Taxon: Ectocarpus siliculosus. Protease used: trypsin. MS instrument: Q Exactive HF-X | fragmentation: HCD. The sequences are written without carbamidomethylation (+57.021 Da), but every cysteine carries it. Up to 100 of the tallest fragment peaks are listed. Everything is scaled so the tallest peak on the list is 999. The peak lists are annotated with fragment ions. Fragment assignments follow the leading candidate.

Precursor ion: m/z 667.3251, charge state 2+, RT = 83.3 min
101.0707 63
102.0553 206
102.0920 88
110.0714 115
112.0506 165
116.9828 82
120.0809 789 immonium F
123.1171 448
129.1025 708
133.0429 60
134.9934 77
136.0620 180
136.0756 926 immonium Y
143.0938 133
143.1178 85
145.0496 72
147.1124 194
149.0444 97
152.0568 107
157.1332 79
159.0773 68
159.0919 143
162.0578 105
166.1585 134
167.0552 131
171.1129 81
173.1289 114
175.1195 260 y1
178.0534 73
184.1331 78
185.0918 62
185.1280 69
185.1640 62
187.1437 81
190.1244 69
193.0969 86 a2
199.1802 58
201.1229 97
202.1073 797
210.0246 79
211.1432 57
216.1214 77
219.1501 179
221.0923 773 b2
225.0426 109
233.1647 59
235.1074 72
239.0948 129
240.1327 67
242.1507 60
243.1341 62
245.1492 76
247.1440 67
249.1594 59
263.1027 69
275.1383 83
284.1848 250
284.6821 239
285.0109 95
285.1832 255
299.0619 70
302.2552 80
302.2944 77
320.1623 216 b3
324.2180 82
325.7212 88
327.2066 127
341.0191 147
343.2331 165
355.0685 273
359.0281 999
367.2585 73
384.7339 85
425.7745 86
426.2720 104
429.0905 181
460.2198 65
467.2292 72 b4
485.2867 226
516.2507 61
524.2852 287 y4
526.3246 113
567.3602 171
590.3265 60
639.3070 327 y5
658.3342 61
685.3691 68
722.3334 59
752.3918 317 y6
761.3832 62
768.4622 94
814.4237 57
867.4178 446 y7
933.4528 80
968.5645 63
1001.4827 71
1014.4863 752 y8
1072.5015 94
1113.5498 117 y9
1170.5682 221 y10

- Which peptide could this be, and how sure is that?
  1) YGVFDLDFTTR | 0.99

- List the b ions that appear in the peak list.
  b2, b3 and b4.

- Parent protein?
  ADF-H domain-containing protein (Esi_0349_0021, D7FYP5), residues 66 to 76.